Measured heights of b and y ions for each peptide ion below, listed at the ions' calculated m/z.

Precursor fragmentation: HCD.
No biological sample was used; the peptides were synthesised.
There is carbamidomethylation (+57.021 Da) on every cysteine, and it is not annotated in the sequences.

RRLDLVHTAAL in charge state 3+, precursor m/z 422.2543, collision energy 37
[
377.240/1.000 b6^2
445.770/0.890 b7^2
271.164/0.580 b4^2
327.706/0.270 b5^2
132.102/0.260 y1
753.473/0.160 b6
203.139/0.150 y2
496.293/0.090 b8^2
541.320/0.090 b4
531.812/0.070 b9^2
654.405/0.060 b5
313.210/0.020 b2
426.294/0.020 b3
567.331/0.020 b10^2
157.108/0.010 b2^2
]

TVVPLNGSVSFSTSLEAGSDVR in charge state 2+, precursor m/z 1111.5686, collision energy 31
[
1355.644/1.000 y13
274.187/0.950 y2
201.123/0.780 b2
1121.543/0.620 y11
961.976/0.550 y19^2
1598.766/0.410 y16
1268.612/0.340 y12
1454.712/0.320 y14
1034.511/0.310 y10
533.268/0.300 y5
604.305/0.300 y6
1922.945/0.250 y19
733.348/0.230 y7
933.464/0.220 y9
1712.809/0.210 y17
1541.744/0.150 y15
175.119/0.140 y1
1011.511/0.120 y20^2
300.192/0.110 b3
846.432/0.110 y8
397.245/0.060 b4
]

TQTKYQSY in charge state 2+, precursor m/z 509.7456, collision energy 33
[
182.081/1.000 y1
789.378/0.750 y6
269.113/0.620 y2
230.114/0.580 b2
688.330/0.150 y5
750.378/0.110 b6
622.320/0.100 b5
397.172/0.090 y3
560.235/0.080 y4
837.410/0.080 b7
331.161/0.070 b3
]

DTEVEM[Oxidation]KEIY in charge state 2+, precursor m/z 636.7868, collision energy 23
[
978.408/1.000 b8
1091.493/0.740 b9
182.081/0.710 y1
489.708/0.620 b8^2
828.381/0.250 y6
346.124/0.210 b3
927.449/0.190 y7
295.165/0.180 y2
217.082/0.140 b2
546.250/0.140 b9^2
445.193/0.100 b4
699.338/0.090 y5
1056.492/0.090 y8
849.366/0.080 b7
552.303/0.050 y4
721.271/0.050 b6
425.187/0.040 b7^2
528.750/0.040 y8^2
574.235/0.040 b5
424.208/0.010 y3
]

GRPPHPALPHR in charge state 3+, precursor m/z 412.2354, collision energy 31
[
409.231/1.000 y3
545.294/0.900 b5
690.405/0.660 y6
593.352/0.560 y5
522.315/0.470 y4
175.119/0.420 y1
345.706/0.270 y6^2
214.130/0.250 b2
273.151/0.230 b5^2
357.196/0.220 b7^2
311.183/0.170 b3
312.178/0.100 y2
321.677/0.080 b6^2
205.119/0.060 y3^2
408.235/0.050 b4
413.738/0.030 b8^2
414.235/0.030 y7^2
511.288/0.030 y9^2
826.468/0.020 b8
827.464/0.020 y7
261.661/0.010 y4^2
713.384/0.010 b7
]

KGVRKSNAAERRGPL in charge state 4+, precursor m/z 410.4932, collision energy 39
[
504.290/1.000 y14^3
535.789/0.270 y10^2
299.693/0.250 y5^2
599.836/0.230 y11^2
229.155/0.150 y2
485.283/0.110 y13^3
435.251/0.080 y8^2
492.273/0.070 y9^2
441.293/0.060 b4
442.277/0.060 y4
286.176/0.040 y3
399.733/0.040 y7^2
285.198/0.030 b5^2
452.260/0.030 y12^3
364.214/0.020 y6^2
399.899/0.020 b11^3
598.378/0.020 y5
]

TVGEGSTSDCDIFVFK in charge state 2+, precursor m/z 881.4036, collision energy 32
[
294.181/1.000 y2
201.123/0.850 b2
540.318/0.790 y4
1130.519/0.540 y9
258.145/0.450 b3
1375.620/0.440 y12
393.250/0.430 y3
1561.684/0.400 y14
1231.566/0.370 y10
1043.487/0.360 y8
928.460/0.350 y7
653.402/0.330 y5
147.113/0.320 y1
1318.598/0.180 y11
768.429/0.140 y6
387.187/0.100 b4
1504.662/0.060 y13
781.346/0.040 y14^2
1109.405/0.040 b11
444.209/0.030 b5
531.241/0.020 b6
565.763/0.020 y9^2
616.287/0.020 y10^2
830.880/0.020 y15^2
994.378/0.020 b10
1222.489/0.020 b12
632.289/0.010 b7
752.835/0.010 y13^2
]